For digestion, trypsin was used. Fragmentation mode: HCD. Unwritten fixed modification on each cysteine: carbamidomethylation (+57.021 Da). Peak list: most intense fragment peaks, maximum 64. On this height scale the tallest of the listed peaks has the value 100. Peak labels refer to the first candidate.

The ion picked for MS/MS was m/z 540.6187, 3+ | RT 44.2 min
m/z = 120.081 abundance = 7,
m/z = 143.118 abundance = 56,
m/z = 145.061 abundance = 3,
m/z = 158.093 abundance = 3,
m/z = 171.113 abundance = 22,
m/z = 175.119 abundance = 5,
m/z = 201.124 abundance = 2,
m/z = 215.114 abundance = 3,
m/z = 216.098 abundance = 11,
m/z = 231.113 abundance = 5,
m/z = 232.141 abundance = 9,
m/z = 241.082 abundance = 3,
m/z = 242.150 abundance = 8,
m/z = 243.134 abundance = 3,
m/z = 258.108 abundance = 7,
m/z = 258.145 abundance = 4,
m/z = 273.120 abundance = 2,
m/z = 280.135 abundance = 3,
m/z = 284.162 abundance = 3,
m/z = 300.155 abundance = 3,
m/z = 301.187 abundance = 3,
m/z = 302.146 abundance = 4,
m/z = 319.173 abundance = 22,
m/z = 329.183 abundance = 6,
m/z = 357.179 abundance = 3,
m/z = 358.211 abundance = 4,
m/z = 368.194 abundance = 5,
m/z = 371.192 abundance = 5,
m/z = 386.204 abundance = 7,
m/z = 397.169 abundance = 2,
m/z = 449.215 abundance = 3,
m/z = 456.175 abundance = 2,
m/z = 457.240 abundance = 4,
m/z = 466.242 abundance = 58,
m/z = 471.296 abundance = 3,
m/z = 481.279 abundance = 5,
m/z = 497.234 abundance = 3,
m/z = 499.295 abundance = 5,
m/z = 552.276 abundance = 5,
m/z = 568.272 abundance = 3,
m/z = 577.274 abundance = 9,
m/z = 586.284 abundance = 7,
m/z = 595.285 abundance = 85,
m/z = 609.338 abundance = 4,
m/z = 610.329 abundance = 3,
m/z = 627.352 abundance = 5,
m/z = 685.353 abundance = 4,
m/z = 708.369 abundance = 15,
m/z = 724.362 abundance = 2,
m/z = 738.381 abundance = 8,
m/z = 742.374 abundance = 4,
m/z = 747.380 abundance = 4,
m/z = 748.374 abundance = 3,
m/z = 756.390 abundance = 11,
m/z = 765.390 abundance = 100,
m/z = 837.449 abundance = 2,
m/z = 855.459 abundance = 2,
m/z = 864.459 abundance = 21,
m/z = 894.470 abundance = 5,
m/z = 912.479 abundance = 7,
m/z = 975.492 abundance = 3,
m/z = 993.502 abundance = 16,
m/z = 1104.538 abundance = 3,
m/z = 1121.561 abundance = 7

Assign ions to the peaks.
y(1)+ 175.119; y(2)+ 232.141; y(3)+ 319.173; y(4)+ 466.242; y(5)+ 595.285; y(6)+ 708.369; y(7)+ 765.390; y(8)+ 864.459; y(9)+ 993.502; y(10)+ 1121.561; b(2)+ 171.113; b(3)+ 258.145; b(5)+ 386.204; b(7)+ 627.352; b(8)+ 756.390; b(9)+ 855.459; b(10)+ 912.479; y(1)-NH3+ 158.093; y(2)-NH3+ 215.114; y(3)-NH3+ 302.146; y(4)-NH3+ 449.215; y(5)-H2O+ 577.274; y(7)-H2O+ 747.380; y(9)-H2O+ 975.492; y(10)-NH3+ 1104.538; y(10)-H2O++ 552.276; b(5)-H2O+ 368.194; b(6)-H2O+ 481.279; b(7)-H2O+ 609.338; b(8)-H2O+ 738.381; b(9)-H2O+ 837.449; b(10)-H2O+ 894.470; a(2)+ 143.118; a(5)+ 358.211; SG internal 145.061; LS internal 201.124; SGA internal 216.098; LQ internal 242.150; IE internal 243.134; QE internal 258.108; GIE internal 300.155; LSGA internal 329.183; QEV internal 357.179; LQE internal 371.192; immonium F 120.081

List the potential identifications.
GLSGALQEVGIEFSGR (0.99)

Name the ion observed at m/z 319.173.
Peak at m/z 319.173, assigned y(3)+: the last 3 residues (SGR), charge 1+.

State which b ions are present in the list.
b2, b3, b5, b7, b8, b9 and b10.

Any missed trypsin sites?
No, none.